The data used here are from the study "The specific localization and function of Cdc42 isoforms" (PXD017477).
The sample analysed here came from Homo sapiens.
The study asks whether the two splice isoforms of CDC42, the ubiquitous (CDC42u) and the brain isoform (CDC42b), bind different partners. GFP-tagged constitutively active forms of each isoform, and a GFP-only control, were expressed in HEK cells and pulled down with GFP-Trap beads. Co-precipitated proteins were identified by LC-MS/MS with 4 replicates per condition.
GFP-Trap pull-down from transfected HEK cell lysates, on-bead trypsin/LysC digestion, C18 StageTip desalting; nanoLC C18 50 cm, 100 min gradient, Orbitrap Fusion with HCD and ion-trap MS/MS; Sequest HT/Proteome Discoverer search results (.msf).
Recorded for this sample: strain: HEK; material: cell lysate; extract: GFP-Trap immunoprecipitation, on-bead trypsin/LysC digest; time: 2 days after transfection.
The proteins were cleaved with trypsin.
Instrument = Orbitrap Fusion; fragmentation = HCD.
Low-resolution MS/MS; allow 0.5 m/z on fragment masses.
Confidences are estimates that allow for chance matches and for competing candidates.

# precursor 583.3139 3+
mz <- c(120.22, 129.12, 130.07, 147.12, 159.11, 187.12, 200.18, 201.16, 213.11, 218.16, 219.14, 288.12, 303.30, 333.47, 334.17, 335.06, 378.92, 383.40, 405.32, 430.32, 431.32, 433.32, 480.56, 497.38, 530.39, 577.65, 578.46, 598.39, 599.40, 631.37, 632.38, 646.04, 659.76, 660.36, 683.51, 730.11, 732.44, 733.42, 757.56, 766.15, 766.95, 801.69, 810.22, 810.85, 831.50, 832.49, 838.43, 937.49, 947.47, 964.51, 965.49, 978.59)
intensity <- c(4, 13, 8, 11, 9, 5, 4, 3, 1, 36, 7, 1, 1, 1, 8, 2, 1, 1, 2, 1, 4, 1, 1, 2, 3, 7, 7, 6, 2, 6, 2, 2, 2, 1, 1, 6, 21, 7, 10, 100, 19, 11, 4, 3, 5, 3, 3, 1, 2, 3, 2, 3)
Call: RLLNTWTNRYPDAK
ID confidence: firm
Modifications: none
Elemental formula: C78H122N24O22
Theoretical neutral mass: 1746.9166 Da
Share of listed intensity explained: 64%
Bonds covered: 7 of 13
Protein match: DNA-dependent protein kinase catalytic subunit (PRKDC, P78527)
Organism: Homo sapiens
Measured neutral mass: 1746.920 Da
Order not fixed by the main ion series: R1-N4, T7-R9, P11-D12
Assigned peaks: a1 or y1-H2O at 129.12; y1 at 147.12; W immonium at 159.11; y2-H2O at 200.18; y2 at 218.16; b4 at 497.38; b9++ at 578.46; b5 at 598.39; b5 iso1 at 599.40; b10++ at 659.76; y6-NH3 at 732.44; y6-NH3 iso1 at 733.42; b12++ at 766.15; b13++ at 801.69; y8 at 964.51; y8 iso1 at 965.49